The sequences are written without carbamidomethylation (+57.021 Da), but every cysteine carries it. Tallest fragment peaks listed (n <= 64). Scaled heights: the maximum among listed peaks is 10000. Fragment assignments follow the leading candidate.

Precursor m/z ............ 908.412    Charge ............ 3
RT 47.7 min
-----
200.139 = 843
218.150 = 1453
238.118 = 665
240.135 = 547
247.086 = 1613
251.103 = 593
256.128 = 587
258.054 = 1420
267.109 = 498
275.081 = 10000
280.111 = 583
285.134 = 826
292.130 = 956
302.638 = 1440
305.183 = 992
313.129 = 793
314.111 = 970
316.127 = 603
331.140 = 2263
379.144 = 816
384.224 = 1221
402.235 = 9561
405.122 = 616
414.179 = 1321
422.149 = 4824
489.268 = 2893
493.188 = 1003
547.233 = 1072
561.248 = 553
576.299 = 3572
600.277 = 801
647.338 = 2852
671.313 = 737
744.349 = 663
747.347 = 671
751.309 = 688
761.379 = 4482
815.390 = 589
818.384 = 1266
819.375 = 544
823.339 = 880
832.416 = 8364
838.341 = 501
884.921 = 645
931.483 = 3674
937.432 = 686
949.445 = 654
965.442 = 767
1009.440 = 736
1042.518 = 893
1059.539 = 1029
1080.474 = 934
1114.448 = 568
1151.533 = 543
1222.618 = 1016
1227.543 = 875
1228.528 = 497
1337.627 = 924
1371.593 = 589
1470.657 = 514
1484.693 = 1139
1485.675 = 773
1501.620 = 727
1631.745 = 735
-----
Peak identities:
275.081	b2
402.235	y4
832.416	y9
422.149	b3
761.379	y8
931.483	y10
576.299	y6
489.268	y5
647.338	y7
247.086	a2
218.150	y2
258.054	b2-NH3
414.179	int FEH
384.224	y4-H2O
1484.693	y14
547.233	int HFFD
1059.539	y11
1222.618	y12
493.188	b4
305.183	y3
292.130	int YQ
1337.627	y13
1042.518	y11-NH3
200.139	y2-H2O
285.134	int HF
379.144	int CFA
1631.745	y15
1501.620	b12
751.309	b12++
238.118	int PSA-H2O
744.349	y8-NH3
949.445	y17++
884.921	y16++
405.122	b3-NH3
815.390	y9-NH3
256.128	int PSA
561.248	int FEHF
1151.533	y21++
267.109	int EH
Suggested sequence: NCFASVFEHFFDYQVANASSPSAK, probability 99%
Modifications: only the fixed ones; Calculated monoisotopic mass: 2722.2122 Da; Matched intensity: 79%; Backbone bonds with an ion: 19 of 23; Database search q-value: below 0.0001; From protein: Arp2/3 complex 34 kDa subunit (EmuJ_000359700, A0A068Y321); Location: 126-149; Neutral mass: 2722.214 Da

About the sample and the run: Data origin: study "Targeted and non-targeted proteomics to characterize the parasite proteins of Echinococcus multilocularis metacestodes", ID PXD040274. Sample species: Echinococcus multilocularis. Experimental condition: material: metacestode vesicle tissue; method: nanoLC C18, Q Exactive, data-dependent label-free. Digestion enzyme: trypsin. The spectra were recorded with HCD fragmentation.